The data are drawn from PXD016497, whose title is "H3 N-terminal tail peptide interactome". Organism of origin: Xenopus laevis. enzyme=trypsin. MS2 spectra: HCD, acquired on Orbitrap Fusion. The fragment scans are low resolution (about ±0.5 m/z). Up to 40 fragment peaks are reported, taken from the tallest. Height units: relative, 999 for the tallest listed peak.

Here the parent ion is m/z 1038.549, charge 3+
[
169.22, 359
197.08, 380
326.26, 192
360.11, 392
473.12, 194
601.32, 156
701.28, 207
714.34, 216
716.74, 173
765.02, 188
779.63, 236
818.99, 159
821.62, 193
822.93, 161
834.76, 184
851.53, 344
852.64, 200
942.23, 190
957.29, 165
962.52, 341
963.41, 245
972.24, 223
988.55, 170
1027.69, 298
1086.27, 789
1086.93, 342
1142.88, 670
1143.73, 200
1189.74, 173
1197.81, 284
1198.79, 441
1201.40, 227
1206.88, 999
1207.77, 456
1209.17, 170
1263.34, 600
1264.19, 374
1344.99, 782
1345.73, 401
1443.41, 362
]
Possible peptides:
  IDPVYIQIVEQ[Deamidated]LGSPELTEGERKELEK | 0.20
  IDPVYIQ[Deamidated]IVEQLGSPELTEGERKELEK | 0.10
  IDPVYIQIVEQLGSPELTEGERKELEK selected as M+1 | 0.05
Matched peaks, assuming the first: [(326.26, "b3"), (701.28, "b6"), (779.63, "y13^2+"), (822.93, "y14^2+"), (851.53, "y15^2+"), (962.52, "y25^3+"), (988.55, "y8"), (1086.27, "y19^2+"), (1142.88, "y20^2+"), (1206.88, "y21^2+"), (1263.34, "y22^2+"), (1344.99, "y23^2+"), (1443.41, "y25^2+")]